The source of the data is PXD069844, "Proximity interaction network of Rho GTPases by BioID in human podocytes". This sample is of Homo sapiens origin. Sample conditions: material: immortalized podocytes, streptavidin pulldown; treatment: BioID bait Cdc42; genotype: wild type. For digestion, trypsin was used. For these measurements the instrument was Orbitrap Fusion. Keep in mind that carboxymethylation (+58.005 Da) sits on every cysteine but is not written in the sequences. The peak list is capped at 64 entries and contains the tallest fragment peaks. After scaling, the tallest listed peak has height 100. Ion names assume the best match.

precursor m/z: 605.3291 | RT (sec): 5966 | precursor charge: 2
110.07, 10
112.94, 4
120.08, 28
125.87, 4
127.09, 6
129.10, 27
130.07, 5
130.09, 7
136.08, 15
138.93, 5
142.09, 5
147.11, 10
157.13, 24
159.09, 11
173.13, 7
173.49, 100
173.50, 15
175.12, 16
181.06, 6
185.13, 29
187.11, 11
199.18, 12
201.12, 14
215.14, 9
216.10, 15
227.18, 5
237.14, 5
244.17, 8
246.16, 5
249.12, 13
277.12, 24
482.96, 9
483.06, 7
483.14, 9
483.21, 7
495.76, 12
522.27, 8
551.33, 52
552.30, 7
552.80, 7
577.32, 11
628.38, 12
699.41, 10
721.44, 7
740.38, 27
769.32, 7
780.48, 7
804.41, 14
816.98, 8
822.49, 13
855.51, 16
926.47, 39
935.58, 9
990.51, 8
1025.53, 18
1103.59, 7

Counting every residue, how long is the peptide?
Its length is 10 residues.

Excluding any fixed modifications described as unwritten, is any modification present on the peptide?
No, none.

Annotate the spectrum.
mz,ion
147.11,y1
577.32,y5
740.38,y6
926.47,y7
1025.53,y8
185.13,b2
129.10,y1-H2O
130.09,y1-NH3
157.13,a2
136.08,immonium Y
159.09,immonium W

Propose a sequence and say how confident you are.
ALVWYESTLK
Posterior probability: 99%

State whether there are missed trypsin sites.
Missed cleavages: none.

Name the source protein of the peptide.
Tetratricopeptide repeat protein 17 (TTC17, Q96AE7), residues 1104 to 1113.

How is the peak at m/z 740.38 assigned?
You are looking at y6 at m/z 740.38, which corresponds to the last 6 residues (YESTLK), charge 1+.